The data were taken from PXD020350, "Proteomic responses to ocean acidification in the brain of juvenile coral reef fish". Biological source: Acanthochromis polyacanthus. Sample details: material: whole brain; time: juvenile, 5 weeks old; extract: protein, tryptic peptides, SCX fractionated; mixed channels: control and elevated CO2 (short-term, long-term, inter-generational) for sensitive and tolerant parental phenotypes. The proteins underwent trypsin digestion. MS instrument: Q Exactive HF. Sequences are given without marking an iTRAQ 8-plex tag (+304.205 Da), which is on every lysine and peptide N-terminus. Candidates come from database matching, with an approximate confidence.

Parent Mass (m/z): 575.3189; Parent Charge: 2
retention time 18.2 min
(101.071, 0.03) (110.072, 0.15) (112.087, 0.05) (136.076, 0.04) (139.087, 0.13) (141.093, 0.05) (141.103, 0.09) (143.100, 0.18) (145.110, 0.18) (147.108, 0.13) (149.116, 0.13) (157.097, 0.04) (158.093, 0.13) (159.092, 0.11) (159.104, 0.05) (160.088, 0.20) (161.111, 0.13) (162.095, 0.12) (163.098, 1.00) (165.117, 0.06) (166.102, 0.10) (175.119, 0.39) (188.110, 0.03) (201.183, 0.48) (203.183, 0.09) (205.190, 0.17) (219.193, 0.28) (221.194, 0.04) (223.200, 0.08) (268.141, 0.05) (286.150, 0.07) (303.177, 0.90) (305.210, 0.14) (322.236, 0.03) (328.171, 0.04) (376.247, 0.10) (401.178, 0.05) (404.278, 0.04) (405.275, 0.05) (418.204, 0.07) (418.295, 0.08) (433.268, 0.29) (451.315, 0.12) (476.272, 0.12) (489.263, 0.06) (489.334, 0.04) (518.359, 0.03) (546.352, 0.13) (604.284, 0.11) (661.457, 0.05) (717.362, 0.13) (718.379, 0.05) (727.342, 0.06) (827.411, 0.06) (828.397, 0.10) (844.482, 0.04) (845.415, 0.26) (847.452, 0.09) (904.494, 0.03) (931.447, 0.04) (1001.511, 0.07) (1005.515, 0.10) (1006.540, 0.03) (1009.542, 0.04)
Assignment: QLWDGAR
Estimated confidence: 0.99
Modified residues: only the fixed ones | Elemental formula: C44[13C]7H80N15[15N]O14 | Monoisotopic mass: 1148.6245 Da | Mass error: -1.1 ppm | Bonds covered: 6 of 6 | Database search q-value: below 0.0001 | Source protein: Neuroplastin (A0A3Q1EPQ9) | Position in protein: 73-79
Interpreted peaks: [(101.071, "immonium Q"), (112.087, "immonium R-NH3"), (158.093, "y1-NH3"), (159.092, "immonium W"), (175.119, "y1"), (286.150, "y3-NH3"), (303.177, "y3"), (305.210, "cleaved tag"), (401.178, "y4-NH3"), (405.275, "a1"), (418.204, "y4"), (433.268, "b1"), (518.359, "a2"), (546.352, "b2"), (604.284, "y5"), (717.362, "y6"), (847.452, "b4"), (904.494, "b5")]